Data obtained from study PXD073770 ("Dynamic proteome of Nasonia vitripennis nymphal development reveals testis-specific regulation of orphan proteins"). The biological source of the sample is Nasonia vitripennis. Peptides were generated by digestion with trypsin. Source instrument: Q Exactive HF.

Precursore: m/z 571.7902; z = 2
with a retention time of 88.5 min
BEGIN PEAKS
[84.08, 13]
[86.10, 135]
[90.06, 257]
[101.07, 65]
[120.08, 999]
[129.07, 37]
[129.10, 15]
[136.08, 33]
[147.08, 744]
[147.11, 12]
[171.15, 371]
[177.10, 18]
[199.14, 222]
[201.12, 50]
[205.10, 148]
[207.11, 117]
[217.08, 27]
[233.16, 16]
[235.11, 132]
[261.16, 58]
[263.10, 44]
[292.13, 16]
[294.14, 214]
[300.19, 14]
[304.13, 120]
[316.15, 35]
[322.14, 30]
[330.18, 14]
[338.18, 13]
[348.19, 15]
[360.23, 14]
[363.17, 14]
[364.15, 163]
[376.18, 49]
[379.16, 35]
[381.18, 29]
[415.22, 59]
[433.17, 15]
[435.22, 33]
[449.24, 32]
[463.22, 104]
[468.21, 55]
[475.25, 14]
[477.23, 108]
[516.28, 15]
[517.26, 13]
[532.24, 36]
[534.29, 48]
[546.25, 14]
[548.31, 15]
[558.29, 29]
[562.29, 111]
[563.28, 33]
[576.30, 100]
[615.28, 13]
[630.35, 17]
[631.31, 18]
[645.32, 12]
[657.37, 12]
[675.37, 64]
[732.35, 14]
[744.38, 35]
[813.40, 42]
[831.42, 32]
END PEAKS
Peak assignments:
90.06,y1
147.08,y2
294.14,y3
381.18,y4
468.21,y5
199.14,b2
300.19,b3
415.22,b4
562.29,b5
675.37,b6
129.07,y2-H2O
363.17,y4-H2O
831.42,b8-H2O
171.15,a2
534.29,a5
177.10,int. FG-CO
201.12,int. VT
205.10,int. FG
207.11,int. SF-CO
217.08,int. TD
233.16,int. FL-CO
235.11,int. SF
261.16,int. FL
263.10,int. DF
292.13,int. SFG
304.13,int. SSF-H2O
322.14,int. SSF
348.19,int. FLS
364.15,int. TDF
376.18,int. DFL
379.16,int. SSFG
435.22,int. FLSS
463.22,int. VTDF
477.23,int. TDFL
86.10,Imm-L/I
120.08,Imm-F
Candidate sequences:
#1 VVTDFLSSFGA (firm, 99%)
PTMs: none
Formula: C53H79N11O17
Share of listed intensity explained: 87%
Neutral mass: 1141.566 Da
Order not fixed by the main ion series: none